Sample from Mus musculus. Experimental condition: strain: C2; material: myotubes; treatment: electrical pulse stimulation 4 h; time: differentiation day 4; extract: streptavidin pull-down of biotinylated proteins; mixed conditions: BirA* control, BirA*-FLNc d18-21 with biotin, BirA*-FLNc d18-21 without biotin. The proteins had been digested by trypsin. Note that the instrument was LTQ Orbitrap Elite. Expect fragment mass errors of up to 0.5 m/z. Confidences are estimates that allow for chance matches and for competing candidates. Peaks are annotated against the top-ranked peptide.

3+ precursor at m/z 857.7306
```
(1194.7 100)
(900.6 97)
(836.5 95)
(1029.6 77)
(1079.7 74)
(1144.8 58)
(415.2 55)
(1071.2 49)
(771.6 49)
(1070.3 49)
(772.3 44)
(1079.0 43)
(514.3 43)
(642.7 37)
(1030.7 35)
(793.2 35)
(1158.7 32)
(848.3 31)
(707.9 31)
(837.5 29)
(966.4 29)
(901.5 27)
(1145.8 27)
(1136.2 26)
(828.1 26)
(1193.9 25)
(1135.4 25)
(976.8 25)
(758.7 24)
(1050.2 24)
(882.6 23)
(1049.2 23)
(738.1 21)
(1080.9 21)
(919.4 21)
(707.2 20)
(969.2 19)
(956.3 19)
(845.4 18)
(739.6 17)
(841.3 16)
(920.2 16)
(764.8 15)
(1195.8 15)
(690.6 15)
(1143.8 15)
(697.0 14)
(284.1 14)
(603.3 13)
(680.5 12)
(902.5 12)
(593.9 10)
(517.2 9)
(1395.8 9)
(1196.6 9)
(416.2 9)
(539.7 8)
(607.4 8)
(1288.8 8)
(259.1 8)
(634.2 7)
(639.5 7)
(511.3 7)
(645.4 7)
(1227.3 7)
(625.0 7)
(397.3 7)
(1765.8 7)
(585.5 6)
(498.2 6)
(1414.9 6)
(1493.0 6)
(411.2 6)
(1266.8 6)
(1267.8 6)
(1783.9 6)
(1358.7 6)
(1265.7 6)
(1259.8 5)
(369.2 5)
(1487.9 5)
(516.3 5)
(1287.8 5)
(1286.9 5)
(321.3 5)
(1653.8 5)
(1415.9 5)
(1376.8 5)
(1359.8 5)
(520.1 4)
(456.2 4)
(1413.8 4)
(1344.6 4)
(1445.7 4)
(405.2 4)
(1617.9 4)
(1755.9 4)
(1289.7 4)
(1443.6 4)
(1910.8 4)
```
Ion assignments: y2 at 284.1, y3-H2O at 397.3, y3 at 415.2, y3 isotope at 416.2, b4-H2O at 456.2, y4 at 514.3, b5-H2O at 603.3, b10²⁺ at 607.4, b11²⁺ or y5 at 642.7, y6 at 771.6, b13²⁺ at 772.3, y13²⁺ at 793.2, y14²⁺ or b14²⁺ at 836.5, b7-H2O or y7-H2O at 882.6, y7 or b7 at 900.6, y15²⁺ at 919.4, y8 at 1029.6, y8 isotope at 1030.7, b18-H2O²⁺ at 1070.3, b18²⁺ at 1079.0, b19²⁺ at 1144.8, y9 at 1158.7, b20²⁺ at 1193.9, b11-H2O at 1266.8, b11-H2O isotope at 1267.8, y10 at 1287.8, y11 at 1358.7, y11 isotope at 1359.8, b12-H2O at 1395.8, b12 at 1413.8, y12 at 1487.9, b15-NH3 at 1783.9
Potential peptides:
* ESQEFLR(+10)SPEAEEEEEQVMVR(+10)	confident, 99%
Modifications: a heavy SILAC label on R7 and a heavy SILAC label on R21
Monoisotopic mass: 2570.1709 Da
Precursor error: -0.4 ppm
Intensity explained: 47%
Bond coverage: 12 of 20
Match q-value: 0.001